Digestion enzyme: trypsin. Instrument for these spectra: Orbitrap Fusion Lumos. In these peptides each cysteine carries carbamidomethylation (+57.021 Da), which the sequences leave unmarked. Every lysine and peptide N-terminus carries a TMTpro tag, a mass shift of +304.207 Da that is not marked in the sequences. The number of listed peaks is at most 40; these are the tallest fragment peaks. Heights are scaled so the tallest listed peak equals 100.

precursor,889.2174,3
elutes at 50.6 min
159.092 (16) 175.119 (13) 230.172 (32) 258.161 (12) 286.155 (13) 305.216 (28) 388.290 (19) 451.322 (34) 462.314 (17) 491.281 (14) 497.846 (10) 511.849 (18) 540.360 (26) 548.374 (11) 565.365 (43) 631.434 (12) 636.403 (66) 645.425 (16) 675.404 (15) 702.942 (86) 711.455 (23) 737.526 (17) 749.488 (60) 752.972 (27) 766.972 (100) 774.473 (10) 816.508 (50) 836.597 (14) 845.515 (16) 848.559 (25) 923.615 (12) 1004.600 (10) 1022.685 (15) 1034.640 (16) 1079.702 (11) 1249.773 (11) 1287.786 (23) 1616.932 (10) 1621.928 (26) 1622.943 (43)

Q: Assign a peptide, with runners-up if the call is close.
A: KVSVGPLDQVWVIANK - 0.99

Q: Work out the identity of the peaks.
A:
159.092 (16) [imm. W] 175.119 (13) [n/a] 230.172 (32) [n/a] 258.161 (12) [internal-VW-CO] 286.155 (13) [internal-VW] 305.216 (28) [whole tag] 388.290 (19) [n/a] 451.322 (34) [y1] 462.314 (17) [b3++] 491.281 (14) [n/a] 497.846 (10) [n/a] 511.849 (18) [b4++] 540.360 (26) [b5++] 548.374 (11) [n/a] 565.365 (43) [y2] 631.434 (12) [n/a] 636.403 (66) [y3] 645.425 (16) [b7++] 675.404 (15) [n/a] 702.942 (86) [b8++] 711.455 (23) [n/a] 737.526 (17) [b1] 749.488 (60) [y4] 752.972 (27) [n/a] 766.972 (100) [b9++] 774.473 (10) [n/a] 816.508 (50) [b10++] 836.597 (14) [b2] 845.515 (16) [n/a] 848.559 (25) [y5] 923.615 (12) [b3] 1004.600 (10) [n/a] 1022.685 (15) [b4] 1034.640 (16) [y6] 1079.702 (11) [b5] 1249.773 (11) [n/a] 1287.786 (23) [n/a] 1616.932 (10) [n/a] 1621.928 (26) [n/a] 1622.943 (43) [n/a]